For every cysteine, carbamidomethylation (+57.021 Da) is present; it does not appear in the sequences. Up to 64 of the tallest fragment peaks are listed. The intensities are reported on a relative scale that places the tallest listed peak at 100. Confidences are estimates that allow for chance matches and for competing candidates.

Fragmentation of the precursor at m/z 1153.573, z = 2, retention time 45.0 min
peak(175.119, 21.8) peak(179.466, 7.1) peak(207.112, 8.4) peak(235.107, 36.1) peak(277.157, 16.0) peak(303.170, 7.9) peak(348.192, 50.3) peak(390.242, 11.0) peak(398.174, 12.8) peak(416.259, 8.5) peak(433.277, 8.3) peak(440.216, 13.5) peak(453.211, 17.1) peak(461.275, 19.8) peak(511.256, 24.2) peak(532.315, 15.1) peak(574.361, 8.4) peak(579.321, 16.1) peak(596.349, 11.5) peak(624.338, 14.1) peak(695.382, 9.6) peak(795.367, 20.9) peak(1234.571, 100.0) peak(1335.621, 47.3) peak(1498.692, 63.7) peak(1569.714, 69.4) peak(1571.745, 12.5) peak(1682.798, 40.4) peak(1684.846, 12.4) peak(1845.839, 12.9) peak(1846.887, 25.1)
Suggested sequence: YALLYLAYTPLNDLNDYDR (99%)
Chemical formula: C107H156N24O33
Theoretical neutral mass: 2305.1267 Da
Matched intensity: 81%
Bond coverage: 11 of 18
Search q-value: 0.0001
Precursor neutral mass: 2305.131 Da
Peaks accounted for: y1 at 175.12 | a2 at 207.11 | b2 at 235.11 | int. LY at 277.16 | b3 at 348.19 | int. LLY at 390.24 | int. PLND at 440.22 | y3 at 453.21 | b4 at 461.28 | int. YLAY at 511.26 | a5 at 596.35 | b5 at 624.34 | y6 at 795.37 | y10 at 1234.57 | y11 at 1335.62 | y12 at 1498.69 | y13 at 1569.71 | y14 at 1682.80 | y15 at 1845.84

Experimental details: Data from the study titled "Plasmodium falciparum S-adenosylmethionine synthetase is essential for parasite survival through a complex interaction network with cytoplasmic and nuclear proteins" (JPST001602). The sample: organism: Plasmodium falciparum; strain: NF54; extract: streptavidin pull-down of biotinylated proteins; method: nanoLC-MS/MS Orbitrap Exploris 480 DDA positive mode. The protein sample was treated with trypsin for digestion. Dissociation method: HCD.